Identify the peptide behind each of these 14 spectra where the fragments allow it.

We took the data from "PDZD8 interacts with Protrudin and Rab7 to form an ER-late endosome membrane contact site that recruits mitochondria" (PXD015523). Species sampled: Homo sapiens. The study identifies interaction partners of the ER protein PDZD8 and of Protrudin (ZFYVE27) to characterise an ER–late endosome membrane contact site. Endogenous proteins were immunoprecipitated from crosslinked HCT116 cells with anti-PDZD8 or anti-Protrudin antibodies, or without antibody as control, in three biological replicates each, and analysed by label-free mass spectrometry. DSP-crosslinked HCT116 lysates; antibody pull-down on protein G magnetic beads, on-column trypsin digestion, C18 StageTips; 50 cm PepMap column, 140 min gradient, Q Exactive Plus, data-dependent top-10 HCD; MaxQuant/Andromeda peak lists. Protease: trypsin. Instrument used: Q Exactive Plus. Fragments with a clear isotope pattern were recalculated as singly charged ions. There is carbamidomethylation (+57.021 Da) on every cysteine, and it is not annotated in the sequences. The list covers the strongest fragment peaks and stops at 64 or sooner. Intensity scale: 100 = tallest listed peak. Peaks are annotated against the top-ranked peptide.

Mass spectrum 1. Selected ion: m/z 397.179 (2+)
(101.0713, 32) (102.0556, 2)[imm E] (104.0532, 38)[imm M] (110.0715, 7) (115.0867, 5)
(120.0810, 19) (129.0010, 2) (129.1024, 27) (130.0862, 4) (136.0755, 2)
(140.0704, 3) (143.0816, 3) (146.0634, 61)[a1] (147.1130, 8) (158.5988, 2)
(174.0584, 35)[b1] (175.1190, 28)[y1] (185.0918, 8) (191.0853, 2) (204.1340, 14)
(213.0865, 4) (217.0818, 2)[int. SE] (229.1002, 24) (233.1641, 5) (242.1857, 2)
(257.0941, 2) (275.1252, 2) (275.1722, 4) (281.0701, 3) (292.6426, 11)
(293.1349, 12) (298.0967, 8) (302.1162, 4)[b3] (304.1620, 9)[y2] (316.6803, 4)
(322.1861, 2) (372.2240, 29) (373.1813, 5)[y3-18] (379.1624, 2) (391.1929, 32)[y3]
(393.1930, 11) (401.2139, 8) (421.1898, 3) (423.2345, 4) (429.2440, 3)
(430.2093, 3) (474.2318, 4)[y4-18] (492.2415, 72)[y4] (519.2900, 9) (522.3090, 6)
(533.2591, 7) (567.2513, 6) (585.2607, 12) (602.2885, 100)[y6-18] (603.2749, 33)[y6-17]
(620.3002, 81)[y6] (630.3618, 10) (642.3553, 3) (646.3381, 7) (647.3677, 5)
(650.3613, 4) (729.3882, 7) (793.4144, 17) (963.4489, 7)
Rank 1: [Acetyl]-MAGTSER
How sure: 70%

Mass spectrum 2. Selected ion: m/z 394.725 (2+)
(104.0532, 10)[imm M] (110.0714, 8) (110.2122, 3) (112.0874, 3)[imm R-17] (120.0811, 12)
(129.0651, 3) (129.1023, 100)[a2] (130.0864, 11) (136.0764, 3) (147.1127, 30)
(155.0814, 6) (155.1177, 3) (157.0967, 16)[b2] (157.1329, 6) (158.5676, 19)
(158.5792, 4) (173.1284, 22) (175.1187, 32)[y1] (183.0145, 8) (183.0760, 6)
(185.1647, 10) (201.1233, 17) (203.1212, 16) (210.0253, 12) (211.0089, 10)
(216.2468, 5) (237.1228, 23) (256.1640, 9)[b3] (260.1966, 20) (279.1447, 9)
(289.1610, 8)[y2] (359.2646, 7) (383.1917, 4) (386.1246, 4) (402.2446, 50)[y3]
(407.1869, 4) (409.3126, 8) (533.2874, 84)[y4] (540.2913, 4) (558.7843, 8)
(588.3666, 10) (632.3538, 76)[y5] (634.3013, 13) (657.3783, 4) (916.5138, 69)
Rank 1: GVVMLNR
How sure: 85%
Modifications: none
Share of listed intensity explained: 49%
Species: Homo sapiens

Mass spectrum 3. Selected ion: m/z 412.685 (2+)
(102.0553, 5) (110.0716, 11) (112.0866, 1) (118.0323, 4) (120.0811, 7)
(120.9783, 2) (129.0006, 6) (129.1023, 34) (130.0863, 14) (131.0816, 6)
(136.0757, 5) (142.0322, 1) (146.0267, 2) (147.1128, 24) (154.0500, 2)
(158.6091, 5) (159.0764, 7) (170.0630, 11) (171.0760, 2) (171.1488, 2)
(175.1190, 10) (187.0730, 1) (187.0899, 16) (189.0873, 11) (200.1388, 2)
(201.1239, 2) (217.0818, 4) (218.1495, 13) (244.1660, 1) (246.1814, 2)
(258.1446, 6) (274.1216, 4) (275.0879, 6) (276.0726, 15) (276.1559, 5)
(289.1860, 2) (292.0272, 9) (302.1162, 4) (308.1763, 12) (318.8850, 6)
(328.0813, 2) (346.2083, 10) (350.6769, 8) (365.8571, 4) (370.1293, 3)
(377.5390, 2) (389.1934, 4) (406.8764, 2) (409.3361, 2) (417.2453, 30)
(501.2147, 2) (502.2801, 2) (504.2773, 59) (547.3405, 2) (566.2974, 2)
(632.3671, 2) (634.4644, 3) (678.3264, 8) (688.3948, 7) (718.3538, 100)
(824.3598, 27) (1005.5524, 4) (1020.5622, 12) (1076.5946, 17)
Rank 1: unidentified

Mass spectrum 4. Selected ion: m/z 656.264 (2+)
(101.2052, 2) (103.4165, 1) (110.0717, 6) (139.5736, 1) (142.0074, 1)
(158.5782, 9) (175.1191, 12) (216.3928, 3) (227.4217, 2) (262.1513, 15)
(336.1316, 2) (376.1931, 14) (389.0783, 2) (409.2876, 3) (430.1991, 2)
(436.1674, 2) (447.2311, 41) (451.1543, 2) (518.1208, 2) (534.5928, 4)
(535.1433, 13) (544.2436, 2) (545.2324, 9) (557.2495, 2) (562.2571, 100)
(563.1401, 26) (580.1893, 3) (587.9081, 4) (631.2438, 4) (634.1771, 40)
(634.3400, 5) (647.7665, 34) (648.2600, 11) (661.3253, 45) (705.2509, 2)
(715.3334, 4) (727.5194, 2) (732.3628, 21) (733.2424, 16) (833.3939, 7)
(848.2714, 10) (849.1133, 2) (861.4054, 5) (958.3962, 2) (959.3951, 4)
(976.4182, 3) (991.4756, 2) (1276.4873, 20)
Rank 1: no peptide assigned

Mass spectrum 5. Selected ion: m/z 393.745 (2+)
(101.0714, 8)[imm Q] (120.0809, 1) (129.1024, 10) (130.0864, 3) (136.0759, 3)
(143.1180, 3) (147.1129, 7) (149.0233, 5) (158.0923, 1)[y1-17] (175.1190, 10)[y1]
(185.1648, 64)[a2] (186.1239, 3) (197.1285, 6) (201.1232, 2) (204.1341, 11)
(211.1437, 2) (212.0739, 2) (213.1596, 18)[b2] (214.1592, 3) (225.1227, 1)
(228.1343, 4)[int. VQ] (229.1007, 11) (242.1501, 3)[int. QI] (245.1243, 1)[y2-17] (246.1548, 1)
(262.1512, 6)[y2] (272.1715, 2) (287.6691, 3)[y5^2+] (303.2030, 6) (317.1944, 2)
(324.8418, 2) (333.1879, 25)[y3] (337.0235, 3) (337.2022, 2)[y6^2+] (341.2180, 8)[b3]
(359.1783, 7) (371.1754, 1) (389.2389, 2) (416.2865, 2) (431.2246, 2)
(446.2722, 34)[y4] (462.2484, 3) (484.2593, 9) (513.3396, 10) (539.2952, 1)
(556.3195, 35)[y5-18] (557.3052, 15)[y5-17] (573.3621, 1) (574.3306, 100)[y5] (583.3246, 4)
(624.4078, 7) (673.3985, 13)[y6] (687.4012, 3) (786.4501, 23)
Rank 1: LVQIASR
How sure: 95%
Modifications: none
Share of listed intensity explained: 68%
Species: Homo sapiens

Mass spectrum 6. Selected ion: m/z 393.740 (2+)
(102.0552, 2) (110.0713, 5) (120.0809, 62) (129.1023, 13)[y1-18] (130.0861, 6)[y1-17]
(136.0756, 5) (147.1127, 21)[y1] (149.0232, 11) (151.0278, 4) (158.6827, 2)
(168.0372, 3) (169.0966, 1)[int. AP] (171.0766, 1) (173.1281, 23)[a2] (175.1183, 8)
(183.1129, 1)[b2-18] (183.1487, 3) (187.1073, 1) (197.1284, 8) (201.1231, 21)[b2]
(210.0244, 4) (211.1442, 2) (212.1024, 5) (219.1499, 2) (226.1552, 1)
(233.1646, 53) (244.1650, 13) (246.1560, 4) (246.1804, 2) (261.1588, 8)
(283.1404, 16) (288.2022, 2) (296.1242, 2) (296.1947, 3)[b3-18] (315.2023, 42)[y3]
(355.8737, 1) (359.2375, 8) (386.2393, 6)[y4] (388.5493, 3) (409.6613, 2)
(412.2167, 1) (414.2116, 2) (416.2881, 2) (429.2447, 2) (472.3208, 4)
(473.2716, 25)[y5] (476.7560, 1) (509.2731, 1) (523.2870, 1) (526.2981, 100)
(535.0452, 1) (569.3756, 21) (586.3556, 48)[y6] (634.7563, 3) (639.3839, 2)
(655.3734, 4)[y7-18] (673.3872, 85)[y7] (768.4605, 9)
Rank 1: ISLSAPAK
How sure: 95%
Modifications: none
Share of listed intensity explained: 43%
Species: Homo sapiens

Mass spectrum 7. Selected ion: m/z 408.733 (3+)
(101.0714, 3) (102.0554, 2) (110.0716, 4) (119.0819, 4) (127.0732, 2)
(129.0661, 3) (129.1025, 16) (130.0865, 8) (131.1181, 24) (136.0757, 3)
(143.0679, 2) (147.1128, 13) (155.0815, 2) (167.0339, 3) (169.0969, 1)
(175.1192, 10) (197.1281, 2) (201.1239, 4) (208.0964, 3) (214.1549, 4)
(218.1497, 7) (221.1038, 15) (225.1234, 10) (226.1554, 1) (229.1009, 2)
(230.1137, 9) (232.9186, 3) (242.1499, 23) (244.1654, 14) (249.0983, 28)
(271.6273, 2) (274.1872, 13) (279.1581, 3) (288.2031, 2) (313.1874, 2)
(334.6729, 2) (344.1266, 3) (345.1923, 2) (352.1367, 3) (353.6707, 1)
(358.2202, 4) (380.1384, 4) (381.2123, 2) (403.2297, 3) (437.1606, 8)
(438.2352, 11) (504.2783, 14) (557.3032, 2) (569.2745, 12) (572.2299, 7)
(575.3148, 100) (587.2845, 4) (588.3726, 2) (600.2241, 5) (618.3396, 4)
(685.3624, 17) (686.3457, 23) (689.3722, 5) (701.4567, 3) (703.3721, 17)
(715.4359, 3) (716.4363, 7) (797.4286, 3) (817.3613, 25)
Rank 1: no reliable match

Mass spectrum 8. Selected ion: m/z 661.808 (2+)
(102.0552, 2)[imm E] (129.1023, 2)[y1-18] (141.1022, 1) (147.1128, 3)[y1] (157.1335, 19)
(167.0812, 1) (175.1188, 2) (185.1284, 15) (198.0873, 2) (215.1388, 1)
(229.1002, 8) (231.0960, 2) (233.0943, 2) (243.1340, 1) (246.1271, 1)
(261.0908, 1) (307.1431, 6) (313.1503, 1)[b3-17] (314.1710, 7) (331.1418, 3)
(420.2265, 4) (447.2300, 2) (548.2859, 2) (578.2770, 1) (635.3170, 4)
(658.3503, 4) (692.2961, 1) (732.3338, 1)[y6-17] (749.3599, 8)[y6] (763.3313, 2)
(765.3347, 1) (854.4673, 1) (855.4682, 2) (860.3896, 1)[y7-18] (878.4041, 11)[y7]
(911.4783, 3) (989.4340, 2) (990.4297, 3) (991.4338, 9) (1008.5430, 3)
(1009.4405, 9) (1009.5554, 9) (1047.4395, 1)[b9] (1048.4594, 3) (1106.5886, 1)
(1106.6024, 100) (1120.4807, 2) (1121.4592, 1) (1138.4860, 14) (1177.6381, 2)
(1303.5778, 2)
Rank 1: KNSDEKTDEEK
How sure: 65%

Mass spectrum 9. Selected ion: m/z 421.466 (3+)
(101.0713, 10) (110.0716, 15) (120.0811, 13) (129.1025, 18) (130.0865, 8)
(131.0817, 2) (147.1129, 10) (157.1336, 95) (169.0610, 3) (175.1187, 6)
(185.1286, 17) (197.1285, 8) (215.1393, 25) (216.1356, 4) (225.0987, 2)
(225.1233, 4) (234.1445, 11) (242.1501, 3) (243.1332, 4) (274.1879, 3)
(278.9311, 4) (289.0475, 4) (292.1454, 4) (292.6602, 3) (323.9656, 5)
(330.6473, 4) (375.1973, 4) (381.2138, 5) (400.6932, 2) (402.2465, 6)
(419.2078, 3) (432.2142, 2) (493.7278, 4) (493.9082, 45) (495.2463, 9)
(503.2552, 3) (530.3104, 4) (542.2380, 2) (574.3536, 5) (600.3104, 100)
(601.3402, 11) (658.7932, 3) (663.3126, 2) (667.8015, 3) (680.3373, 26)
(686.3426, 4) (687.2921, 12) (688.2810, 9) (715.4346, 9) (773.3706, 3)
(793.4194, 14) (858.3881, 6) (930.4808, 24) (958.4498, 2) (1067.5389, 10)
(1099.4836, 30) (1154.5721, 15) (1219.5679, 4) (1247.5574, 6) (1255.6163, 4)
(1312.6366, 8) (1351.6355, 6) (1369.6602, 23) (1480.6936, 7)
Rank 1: not identified

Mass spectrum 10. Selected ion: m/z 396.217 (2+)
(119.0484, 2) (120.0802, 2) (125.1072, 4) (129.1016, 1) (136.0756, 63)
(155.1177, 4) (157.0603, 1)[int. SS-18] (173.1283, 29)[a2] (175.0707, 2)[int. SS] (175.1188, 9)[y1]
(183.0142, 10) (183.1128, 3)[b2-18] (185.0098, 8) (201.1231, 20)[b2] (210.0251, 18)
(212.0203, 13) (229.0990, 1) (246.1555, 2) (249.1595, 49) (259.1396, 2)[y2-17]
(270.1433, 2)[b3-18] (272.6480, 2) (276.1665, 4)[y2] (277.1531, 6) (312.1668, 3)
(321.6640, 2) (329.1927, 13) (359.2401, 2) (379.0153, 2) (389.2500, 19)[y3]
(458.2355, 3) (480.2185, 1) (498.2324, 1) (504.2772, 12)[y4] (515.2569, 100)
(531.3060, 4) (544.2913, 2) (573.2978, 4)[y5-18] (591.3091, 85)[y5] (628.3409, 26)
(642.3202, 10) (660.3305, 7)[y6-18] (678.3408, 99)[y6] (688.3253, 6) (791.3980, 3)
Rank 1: LSSDLTR
How sure: 95%
Modifications: none
Share of listed intensity explained: 45%

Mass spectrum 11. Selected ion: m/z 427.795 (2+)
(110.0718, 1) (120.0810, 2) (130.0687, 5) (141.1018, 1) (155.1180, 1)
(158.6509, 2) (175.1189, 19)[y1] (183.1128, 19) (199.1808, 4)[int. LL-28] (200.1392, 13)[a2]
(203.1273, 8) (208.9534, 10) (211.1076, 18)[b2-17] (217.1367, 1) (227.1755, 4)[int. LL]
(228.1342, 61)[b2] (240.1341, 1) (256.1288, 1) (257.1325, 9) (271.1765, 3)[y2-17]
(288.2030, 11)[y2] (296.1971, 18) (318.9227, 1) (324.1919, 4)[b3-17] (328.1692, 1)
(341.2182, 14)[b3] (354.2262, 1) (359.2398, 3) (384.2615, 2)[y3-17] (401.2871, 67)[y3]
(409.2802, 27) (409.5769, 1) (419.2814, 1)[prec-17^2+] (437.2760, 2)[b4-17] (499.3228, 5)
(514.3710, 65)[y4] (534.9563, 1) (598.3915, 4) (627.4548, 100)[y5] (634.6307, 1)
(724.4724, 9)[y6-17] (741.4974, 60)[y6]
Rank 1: LNLLLLR
How sure: 90%
Next best: LNLILIR [5%]
I/L variants: identical fragment masses.
Modifications: none
Share of listed intensity explained: 78%

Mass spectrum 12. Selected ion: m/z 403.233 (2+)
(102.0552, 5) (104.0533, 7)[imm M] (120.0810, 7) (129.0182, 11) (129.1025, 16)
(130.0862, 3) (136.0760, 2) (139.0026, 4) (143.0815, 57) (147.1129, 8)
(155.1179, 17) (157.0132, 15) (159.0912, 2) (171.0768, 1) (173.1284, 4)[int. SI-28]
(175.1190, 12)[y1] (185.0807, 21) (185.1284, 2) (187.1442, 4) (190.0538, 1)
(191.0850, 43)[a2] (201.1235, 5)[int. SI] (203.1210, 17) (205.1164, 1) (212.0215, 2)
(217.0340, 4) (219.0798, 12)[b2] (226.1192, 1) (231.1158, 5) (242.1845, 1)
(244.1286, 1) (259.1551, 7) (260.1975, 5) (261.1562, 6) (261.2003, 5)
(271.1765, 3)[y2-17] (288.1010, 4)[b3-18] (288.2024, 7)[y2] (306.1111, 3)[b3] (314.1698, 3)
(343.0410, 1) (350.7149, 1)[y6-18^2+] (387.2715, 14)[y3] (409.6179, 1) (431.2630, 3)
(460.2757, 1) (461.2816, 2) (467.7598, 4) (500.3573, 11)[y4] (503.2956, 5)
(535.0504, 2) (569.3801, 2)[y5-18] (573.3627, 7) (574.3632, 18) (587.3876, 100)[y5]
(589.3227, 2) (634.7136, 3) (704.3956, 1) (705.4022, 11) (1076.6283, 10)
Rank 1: SMSIVLR
How sure: 90%
Modifications: none
Share of listed intensity explained: 43%
Species: Homo sapiens

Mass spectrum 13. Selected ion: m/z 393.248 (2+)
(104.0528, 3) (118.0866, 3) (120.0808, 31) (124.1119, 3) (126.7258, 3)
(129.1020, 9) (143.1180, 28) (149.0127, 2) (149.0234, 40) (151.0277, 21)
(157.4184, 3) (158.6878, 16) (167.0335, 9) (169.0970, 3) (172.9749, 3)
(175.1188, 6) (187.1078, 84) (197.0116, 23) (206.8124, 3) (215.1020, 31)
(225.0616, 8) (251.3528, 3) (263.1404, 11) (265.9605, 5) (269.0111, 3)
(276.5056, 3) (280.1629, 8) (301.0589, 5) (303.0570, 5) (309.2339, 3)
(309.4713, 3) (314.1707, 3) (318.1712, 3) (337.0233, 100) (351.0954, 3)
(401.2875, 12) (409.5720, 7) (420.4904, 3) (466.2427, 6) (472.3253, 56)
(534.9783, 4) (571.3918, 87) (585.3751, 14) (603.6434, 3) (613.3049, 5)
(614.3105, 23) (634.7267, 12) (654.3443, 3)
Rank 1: unidentified

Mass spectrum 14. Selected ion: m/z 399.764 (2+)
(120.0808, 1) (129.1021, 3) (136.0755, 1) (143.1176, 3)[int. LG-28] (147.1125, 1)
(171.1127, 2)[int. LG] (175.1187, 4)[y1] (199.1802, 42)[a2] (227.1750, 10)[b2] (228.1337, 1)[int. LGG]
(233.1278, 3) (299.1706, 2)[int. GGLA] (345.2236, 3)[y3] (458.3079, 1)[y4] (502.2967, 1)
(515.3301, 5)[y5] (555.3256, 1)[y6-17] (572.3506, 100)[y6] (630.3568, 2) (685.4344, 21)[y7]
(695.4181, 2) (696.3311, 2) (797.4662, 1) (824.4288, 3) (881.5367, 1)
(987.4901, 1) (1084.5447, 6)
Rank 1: LLGGLAVR
How sure: 98%
Modifications: none
Share of listed intensity explained: 87%
Species: Homo sapiens